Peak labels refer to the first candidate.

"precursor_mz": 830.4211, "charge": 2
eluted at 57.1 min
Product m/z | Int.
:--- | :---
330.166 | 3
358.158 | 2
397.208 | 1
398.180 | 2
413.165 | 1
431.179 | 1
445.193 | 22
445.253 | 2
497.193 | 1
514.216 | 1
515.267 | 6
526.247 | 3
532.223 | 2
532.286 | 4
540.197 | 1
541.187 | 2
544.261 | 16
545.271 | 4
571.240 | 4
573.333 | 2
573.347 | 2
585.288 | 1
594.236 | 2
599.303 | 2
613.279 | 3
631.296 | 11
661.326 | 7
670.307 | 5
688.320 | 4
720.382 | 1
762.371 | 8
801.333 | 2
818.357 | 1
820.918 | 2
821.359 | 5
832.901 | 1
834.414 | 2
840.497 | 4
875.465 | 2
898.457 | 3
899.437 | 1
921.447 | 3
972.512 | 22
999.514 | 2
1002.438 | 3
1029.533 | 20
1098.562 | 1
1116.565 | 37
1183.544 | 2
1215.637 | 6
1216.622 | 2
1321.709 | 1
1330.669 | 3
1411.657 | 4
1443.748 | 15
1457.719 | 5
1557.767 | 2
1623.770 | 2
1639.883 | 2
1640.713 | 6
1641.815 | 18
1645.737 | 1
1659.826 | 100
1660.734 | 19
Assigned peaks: 445.25 is y4; 532.29 is y5 +S; 661.33 is y6 +E; 762.37 is y7 +T; 875.47 is y8 +L; 972.51 is y9 +P; 1029.53 is y10 +G; 515.27 is y10++; 1116.57 is y11 +S; 1215.64 is y12 +V; 1330.67 is y13 +D; 1443.75 is y14 +L; 330.17 is b3 +SEL; 445.19 is b4 +D; 544.26 is b5 +V; 631.30 is b6 +S; 688.32 is b7 +G; 898.46 is b9 +PL; 999.51 is b10 +T; 1098.56 is y11-H2O; 526.25 is b5-H2O; 613.28 is b6-H2O; 670.31 is b7-H2O; 1659.83 is p; 585.29 is int PLTESG
Hits:
#1 SELDVSGPLTESGNVR (secure, 99%)
Error: +9.9 ppm | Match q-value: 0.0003 | Observed mass: 1658.828 Da | Order not fixed by the main ion series: S1-E2, G13-R16

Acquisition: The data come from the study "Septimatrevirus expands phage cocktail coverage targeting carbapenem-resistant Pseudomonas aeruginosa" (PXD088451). Proteins were cut into peptides with trypsin. Note that the instrument was timsTOF HT.